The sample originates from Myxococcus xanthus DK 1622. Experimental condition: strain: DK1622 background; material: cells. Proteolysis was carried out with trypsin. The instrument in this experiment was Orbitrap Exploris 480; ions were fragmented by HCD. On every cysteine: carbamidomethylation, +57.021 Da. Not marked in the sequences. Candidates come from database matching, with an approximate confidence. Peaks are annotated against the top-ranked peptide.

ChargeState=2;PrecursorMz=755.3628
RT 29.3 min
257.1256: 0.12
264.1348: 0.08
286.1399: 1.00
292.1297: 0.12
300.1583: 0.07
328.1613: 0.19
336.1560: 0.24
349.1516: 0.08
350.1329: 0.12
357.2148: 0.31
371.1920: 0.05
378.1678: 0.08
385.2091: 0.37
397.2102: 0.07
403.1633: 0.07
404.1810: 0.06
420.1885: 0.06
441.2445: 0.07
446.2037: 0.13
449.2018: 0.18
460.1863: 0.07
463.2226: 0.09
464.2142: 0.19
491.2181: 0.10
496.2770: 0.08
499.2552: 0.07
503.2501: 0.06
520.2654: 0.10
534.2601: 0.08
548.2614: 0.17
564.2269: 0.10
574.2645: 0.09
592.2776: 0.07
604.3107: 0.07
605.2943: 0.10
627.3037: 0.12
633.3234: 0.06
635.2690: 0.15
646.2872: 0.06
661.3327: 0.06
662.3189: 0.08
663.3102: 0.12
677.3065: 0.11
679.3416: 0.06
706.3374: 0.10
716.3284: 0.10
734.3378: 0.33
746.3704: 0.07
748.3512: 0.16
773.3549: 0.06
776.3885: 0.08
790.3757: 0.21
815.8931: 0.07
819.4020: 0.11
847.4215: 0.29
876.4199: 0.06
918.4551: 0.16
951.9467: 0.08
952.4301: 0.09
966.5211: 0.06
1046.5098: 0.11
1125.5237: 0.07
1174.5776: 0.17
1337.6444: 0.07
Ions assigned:
286.1399 → b3
385.2091 → b4
734.3378 → b7
357.2148 → a4
847.4215 → b8
336.1560 → y3
464.2142 → y4
328.1613 → int. AQQ
449.2018 → int. VYGE
1174.5776 → b11
918.4551 → b9
446.2037 → y4-H2O
257.1256 → int. QQ
350.1329 → int. YGE
292.1297 → int. QY
663.3102 → y6
1046.5098 → b10
716.3284 → b7-H2O
706.3374 → a7
605.2943 → b6
463.2226 → int. YGEI
264.1348 → int. QY-CO
378.1678 → int. DVY
776.3885 → y7
349.1516 → int. QYG
441.2445 → int. IAQQ
1125.5237 → y10
300.1583 → int. GEI
592.2776 → y5
1337.6444 → b12
420.1885 → int. QQY
646.2872 → y6-NH3
371.1920 → int. GEIA
Possible peptides: {"AVDVYGEIAQQYGP": 0.99}
Modifications: none; Chemical formula: C68H100N16O23; Calculated monoisotopic mass: 1508.7147 Da; Intensity explained: 66%; Backbone bonds with an ion: 9 of 13; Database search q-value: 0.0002; Protein: STAS/SEC14 domain-containing protein (MXAN_7297, Q1CW13); Species: Myxococcus xanthus; Observed mass: 1508.711 Da